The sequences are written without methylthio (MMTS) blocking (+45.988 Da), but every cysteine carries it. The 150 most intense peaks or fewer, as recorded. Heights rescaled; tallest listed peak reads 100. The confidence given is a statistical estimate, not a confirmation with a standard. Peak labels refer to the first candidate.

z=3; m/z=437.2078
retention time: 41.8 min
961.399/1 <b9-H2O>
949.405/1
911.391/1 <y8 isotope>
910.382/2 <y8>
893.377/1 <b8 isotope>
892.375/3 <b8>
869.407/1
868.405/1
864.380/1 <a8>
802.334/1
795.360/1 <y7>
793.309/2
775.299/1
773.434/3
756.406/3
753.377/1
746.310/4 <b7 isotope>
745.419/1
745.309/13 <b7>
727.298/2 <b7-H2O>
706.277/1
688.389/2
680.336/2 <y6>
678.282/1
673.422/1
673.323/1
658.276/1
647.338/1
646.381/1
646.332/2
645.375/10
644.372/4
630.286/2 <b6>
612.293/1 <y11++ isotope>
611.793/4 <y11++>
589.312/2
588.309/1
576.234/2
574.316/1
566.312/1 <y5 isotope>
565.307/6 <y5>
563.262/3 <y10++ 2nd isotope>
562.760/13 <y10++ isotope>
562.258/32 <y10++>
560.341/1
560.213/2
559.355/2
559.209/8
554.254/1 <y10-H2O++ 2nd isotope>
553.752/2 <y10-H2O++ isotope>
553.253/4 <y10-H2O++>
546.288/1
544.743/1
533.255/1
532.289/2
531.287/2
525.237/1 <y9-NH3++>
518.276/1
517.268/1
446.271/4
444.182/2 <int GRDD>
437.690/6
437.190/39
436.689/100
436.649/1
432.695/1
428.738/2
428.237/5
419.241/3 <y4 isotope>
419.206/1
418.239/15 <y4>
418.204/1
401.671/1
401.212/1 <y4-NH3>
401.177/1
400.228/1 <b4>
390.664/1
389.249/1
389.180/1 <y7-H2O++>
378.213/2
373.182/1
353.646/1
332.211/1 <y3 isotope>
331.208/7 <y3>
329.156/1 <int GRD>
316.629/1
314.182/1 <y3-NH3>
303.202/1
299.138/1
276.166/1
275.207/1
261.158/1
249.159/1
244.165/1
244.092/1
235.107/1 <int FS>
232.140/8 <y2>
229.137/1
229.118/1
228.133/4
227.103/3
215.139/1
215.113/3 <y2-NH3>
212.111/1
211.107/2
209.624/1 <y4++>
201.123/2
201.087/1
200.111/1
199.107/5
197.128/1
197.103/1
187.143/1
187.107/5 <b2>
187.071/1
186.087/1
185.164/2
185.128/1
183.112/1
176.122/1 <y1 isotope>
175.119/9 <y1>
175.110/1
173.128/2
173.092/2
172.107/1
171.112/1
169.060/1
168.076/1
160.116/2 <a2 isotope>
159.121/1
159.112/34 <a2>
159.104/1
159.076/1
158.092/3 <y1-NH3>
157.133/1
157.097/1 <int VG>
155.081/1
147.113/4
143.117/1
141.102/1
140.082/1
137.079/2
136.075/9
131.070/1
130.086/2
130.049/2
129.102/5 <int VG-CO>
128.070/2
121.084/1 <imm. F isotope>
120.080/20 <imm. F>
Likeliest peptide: SVGRDDDFSVGR (near certain)
Formula: C53H84N18O21
Calculated mass: 1308.6058 Da
Mass error: -3.3 ppm
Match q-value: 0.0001
Protein match: Protein kinase domain-containing protein (AXG93_1847s1390, A0A176VIR0)
Location: 80-91
Precursor neutral mass: 1308.602 Da

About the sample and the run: The analysed material came from Marchantia polymorpha. Peptides were produced with trypsin as the protease. MS instrument: Orbitrap Exploris 480 | fragmentation: HCD.